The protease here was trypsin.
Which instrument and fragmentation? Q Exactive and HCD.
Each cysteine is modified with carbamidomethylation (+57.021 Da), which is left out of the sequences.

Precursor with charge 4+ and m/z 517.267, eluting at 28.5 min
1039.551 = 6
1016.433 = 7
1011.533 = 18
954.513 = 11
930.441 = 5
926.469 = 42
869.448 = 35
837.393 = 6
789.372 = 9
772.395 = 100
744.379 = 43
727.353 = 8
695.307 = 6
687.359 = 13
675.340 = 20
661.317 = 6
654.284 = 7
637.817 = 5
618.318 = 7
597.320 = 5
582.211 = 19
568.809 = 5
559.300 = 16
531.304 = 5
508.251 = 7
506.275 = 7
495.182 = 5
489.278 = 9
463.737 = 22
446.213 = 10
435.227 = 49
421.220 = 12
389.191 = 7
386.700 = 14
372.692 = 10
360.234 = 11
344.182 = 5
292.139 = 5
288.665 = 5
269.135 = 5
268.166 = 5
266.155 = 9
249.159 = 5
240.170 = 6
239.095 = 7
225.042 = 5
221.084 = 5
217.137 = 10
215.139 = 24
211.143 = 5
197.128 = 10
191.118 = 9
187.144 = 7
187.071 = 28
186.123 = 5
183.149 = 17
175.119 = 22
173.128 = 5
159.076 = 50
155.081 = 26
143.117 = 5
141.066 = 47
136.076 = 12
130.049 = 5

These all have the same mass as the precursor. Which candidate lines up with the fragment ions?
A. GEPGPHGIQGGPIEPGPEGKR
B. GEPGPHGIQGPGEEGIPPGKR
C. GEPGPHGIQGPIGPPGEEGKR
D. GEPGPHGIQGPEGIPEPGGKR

Candidate C, GEPGPHGIQGPIGPPGEEGKR.

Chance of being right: 99%
Matched peaks:
| m/z | ion |
|---|---|
| 155.081 | int(PG) |
| 159.076 | a2 |
| 175.119 | y1 |
| 183.149 | int(PI-CO) |
| 186.123 | int(GK) |
| 187.071 | b2 |
| 211.143 | int(PI) |
| 268.166 | int(GPI) |
| 292.139 | int(GPH) |
| 360.234 | y3 |
| 386.700 | y7^2+ |
| 389.191 | int(PGPH) |
| 435.227 | y8^2+ |
| 446.213 | int(PGPHG) |
| 463.737 | y9^2+ |
| 489.278 | y4 |
| 559.300 | int(PGPHGI) |
| 568.809 | y11^2+ |
| 597.320 | y12^2+ |
| 618.318 | y5 |
| 675.340 | y6 |
| 727.353 | b8-H2O |
| 772.395 | y7 |
| 869.448 | y8 |
| 926.469 | y9 |
| 930.441 | b10 |
| 1039.551 | y10 |